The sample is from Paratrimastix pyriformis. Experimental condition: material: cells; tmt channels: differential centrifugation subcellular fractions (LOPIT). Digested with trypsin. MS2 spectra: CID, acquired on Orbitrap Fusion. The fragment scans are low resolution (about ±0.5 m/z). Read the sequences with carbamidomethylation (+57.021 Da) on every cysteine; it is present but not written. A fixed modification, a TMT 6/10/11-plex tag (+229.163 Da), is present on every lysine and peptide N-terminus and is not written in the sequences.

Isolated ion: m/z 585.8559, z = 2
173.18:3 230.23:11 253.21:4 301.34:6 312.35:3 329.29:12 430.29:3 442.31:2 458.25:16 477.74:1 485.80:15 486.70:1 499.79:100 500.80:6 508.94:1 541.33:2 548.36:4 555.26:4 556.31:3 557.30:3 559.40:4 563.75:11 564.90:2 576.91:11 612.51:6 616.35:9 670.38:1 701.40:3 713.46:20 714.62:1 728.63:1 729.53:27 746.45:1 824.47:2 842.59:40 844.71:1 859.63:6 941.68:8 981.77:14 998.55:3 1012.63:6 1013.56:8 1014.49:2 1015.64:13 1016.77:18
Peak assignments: [(842.59, "y8"), (312.35, "y3-NH3"), (301.34, "a1"), (329.29, "y3 or b1"), (729.53, "b5 or y7"), (576.91, "parent-H2O++")]
Ranking:
1) VLDATLGPR (35%)
2) SIEGLPGLR (15%)
3) VLDPLGATR (15%)
4) VSLAEIPGR (5%)
More than one peptide fits the precursor and some of the fragments.